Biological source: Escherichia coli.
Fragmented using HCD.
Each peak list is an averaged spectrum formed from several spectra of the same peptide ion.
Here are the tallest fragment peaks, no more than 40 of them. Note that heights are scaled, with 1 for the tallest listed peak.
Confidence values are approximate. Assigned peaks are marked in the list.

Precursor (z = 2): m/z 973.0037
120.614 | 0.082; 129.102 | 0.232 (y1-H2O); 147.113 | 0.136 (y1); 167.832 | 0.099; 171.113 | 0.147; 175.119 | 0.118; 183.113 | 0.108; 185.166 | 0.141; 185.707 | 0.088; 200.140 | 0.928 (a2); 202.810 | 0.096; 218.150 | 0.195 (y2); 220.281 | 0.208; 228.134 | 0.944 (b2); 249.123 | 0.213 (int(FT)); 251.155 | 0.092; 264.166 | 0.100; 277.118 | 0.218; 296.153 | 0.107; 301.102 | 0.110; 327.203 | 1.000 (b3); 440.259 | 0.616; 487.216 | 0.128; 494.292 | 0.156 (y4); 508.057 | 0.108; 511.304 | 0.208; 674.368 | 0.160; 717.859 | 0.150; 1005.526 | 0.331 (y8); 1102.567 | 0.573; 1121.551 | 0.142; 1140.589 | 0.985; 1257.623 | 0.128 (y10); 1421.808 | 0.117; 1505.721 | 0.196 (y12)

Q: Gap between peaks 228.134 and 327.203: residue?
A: The residue mass of valine (V) is 99.068, which matches the gap of 99.069.

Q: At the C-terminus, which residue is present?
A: Lysine, written K.

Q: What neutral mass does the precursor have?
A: Multiplying (m/z − 1.00728) by 2 gives a neutral mass of 1943.993 Da.

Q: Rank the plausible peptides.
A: NIVIFTHN(+0.98)HC(+57.02)LTYIAK
Conf.: very strong

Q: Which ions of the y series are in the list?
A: y1, y2, y4, y8, y10 and y12.

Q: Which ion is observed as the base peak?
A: Ion: b3. m/z: 327.203. Corresponds to the first 3 residues (NIV), charge 1+.

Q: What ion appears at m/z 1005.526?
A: The peak at m/z 1005.526 is the ion y8, which here means the last 8 residues (HCLTYIAK), charge 1+.